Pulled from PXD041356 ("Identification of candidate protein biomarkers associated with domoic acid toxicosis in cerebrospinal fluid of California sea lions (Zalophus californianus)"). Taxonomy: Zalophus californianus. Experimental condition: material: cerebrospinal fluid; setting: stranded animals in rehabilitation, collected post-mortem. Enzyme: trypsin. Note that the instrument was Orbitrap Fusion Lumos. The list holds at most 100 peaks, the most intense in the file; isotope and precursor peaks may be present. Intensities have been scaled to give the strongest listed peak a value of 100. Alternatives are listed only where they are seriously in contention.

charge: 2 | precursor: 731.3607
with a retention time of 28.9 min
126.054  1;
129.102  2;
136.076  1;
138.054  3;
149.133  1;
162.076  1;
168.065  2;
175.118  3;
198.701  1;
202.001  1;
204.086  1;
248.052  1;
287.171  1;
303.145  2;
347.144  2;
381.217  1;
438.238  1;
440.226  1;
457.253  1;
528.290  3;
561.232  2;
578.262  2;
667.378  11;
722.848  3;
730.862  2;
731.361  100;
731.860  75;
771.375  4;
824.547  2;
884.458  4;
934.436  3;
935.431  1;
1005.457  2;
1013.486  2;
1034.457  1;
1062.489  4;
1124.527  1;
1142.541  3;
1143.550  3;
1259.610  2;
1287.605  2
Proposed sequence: YREELGGEAGPQR
Estimated confidence: 0.99
Chemical formula: C61H96N20O22; Theoretical neutral mass: 1460.7008 Da; Error: +4.1 ppm; Intensity explained: 86%; Bond coverage: 8 of 12; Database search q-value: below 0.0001; Source protein: Drebrin-like protein (DBNL, A0A6P9FF65); Location: 224-236
Peaks accounted for: y1 175.118; y4 457.253; y5 528.290; y8 771.375; y9 884.458; y10 1013.486; y11 1142.541; b4 578.262; b8 934.436; b9 1005.457; b10 1062.489; b12 1287.605; y4-NH3 440.226; y11-H2O 1124.527; b2-NH3 303.145; b4-NH3 561.232; a12 1259.610; precursor-NH3++ 722.848; precursor++ 731.361; imm(Y) 136.076; precursor++ isotope 731.860; b8 isotope 935.431; y11 isotope 1143.550